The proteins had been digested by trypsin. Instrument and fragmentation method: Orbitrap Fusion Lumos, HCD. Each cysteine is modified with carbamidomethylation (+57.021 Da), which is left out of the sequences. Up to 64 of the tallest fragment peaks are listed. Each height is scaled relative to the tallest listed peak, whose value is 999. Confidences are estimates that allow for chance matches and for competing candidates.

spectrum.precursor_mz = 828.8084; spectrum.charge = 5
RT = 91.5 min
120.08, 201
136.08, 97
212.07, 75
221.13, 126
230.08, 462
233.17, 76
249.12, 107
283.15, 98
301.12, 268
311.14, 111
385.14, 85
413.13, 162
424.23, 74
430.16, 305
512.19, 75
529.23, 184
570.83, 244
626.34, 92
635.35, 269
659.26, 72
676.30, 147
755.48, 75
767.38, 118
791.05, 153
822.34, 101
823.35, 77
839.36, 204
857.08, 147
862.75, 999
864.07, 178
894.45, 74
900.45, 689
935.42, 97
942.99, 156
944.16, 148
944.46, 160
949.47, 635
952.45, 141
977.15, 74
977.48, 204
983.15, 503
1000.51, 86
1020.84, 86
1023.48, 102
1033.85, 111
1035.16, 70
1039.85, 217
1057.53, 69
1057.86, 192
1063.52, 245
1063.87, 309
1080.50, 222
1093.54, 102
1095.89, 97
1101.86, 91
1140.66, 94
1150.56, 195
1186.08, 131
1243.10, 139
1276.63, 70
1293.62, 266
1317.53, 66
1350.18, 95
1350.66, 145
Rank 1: DNAEVFYLAGLTFLTNANADDTRENDEPCKEILRPK
ID confidence: 0.99
PTMs: only the fixed ones
Molecular formula: C179H279N49O62S
Precursor mass error: +3.6 ppm
Intensity explained: 77%
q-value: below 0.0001
Measured neutral mass: 4139.006 Da
Order taken from the database: D1-N2, A19-D20, T22-D26, P28-K30, E31-K36
Peak identities:
120.08, 201 (imm. F)
136.08, 97 (imm. Y)
212.07, 75 (b2-H2O)
221.13, 126 (int(TF-CO))
230.08, 462 (b2)
233.17, 76 (unassigned)
249.12, 107 (int(TF))
283.15, 98 (int(FY-CO))
301.12, 268 (b3)
311.14, 111 (int(FY))
385.14, 85 (unassigned)
413.13, 162 (b4-NH3)
424.23, 74 (int(FYL))
430.16, 305 (b4)
512.19, 75 (unassigned)
529.23, 184 (b5)
570.83, 244 (y9^2)
626.34, 92 (y10-H2O^2)
635.35, 269 (y10^2)
659.26, 72 (b6-NH3)
676.30, 147 (b6)
755.48, 75 (y6)
767.38, 118 (y19^3)
791.05, 153 (y20^3)
822.34, 101 (b7-NH3)
823.35, 77 (unassigned)
839.36, 204 (b7)
857.08, 147 (unassigned)
862.75, 999 (y22^3)
864.07, 178 (unassigned)
894.45, 74 (unassigned)
900.45, 689 (y23^3)
935.42, 97 (b8-NH3)
942.99, 156 (y15^2)
944.16, 148 (unassigned)
944.46, 160 (unassigned)
949.47, 635 (y24^3)
952.45, 141 (b8)
977.15, 74 (unassigned)
977.48, 204 (unassigned)
983.15, 503 (y25^3)
1000.51, 86 (y16^2)
1020.84, 86 (y26^3)
1023.48, 102 (b9)
1033.85, 111 (unassigned)
1035.16, 70 (unassigned)
1039.85, 217 (y27^3)
1057.53, 69 (unassigned)
1057.86, 192 (unassigned)
1063.52, 245 (unassigned)
1063.87, 309 (unassigned)
1080.50, 222 (b10)
1093.54, 102 (y18^2)
1095.89, 97 (unassigned)
1101.86, 91 (unassigned)
1140.66, 94 (y9)
1150.56, 195 (y19^2)
1186.08, 131 (y20^2)
1243.10, 139 (y21^2)
1276.63, 70 (b12-H2O)
1293.62, 266 (y22^2)
1317.53, 66 (unassigned)
1350.18, 95 (y23^2)
1350.66, 145 (unassigned)